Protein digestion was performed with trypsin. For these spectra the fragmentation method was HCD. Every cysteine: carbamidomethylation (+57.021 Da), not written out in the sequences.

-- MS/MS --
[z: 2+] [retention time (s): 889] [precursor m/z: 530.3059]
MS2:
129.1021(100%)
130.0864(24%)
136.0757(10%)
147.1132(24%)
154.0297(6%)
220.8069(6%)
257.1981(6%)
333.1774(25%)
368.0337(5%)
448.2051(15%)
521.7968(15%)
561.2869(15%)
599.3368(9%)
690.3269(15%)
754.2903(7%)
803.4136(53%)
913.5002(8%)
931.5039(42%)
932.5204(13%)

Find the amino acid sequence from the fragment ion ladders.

The precursor at m/z 530.3059, charge 2+, has a neutral mass of 1058.597 Da.

In the y series, reading runs from the C-terminus and begins at water plus a proton (19.018):
y1 147.1132: +128.0954 = K
y 333.1774: +186.0642 = a gap that could be W, or A + D, or E + G
y 448.2051: +115.0277 = D
y 561.2869: +113.0818 = L/I
y 690.3269: +129.0400 = E
y 803.4136: +113.0867 = L/I
y 931.5039: +128.0903 = K
The gap from the last y ion to the whole peptide (MH+) is 128.10, which corresponds to K

b series, reading in from the N-terminus, initial value a proton (1.007):
b2 257.1981: +256.1908 = a mass that would fit K + K
b 913.5002: +656.3021 = an unassigned stretch
Interval from the last b ion to the full peptide (MH+ less H2O): 128.09 = K

Combined: KKLELD[186.0642]K. These steps give only the mass of each gap. Mass does not tell L from I, so L stands for either.

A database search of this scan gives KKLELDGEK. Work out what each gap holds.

- GE: calculated 186.064, observed 186.0642
The whole peptide comes to 1058.597 Da, against 1058.597 measured.

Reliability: 99%
Fragment assignments:
* 129.10 = y1-H2O
* 130.09 = y1-NH3
* 147.11 = y1
* 257.20 = b2
* 333.18 = y3
* 448.21 = y4
* 521.80 = p-NH3++
* 561.29 = y5
* 690.33 = y6
* 803.41 = y7
* 913.50 = b8
* 931.50 = y8